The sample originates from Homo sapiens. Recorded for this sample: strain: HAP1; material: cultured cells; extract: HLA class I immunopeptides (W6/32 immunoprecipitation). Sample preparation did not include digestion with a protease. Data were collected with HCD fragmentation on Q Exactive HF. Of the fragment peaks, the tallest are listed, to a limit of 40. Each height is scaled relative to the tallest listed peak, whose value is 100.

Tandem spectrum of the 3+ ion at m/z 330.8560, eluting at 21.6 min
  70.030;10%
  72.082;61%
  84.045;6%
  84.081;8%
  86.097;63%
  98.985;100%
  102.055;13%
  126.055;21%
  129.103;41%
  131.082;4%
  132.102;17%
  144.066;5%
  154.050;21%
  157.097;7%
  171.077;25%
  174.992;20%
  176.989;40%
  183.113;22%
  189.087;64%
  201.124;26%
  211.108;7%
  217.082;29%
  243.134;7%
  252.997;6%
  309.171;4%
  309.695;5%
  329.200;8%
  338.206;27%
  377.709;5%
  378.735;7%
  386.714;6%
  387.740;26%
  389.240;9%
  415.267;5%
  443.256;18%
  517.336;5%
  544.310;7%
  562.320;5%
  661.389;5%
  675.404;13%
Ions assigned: [(72.082, "imm(V)"), (84.045, "imm(E-H2O)"), (84.081, "imm(K-NH3)"), (86.097, "imm(L/I)"), (102.055, "imm(E)"), (129.103, "internal-VG-CO"), (132.102, "y1+"), (157.097, "internal-VG"), (189.087, "a2+"), (217.082, "b2+"), (243.134, "y2-H2O+"), (309.695, "y5++"), (329.200, "y6-H2O++"), (338.206, "y6++"), (378.735, "y7-H2O++"), (387.740, "y7++"), (389.240, "y3+"), (415.267, "internal-GTKK"), (443.256, "y8-H2O++"), (517.336, "y4+"), (675.404, "y6+")]
Best hit: SEVGTKKEL - very high
Modifications: none | Elemental formula: C42H75N11O16 | Theoretical neutral mass: 989.5393 Da | Cleavages seen: 6 of 8 | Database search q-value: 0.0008 | Protein match: Zinc finger protein 251 (ZNF251, Q9BRH9) | Taxon: Homo sapiens | Neutral mass: 989.546 Da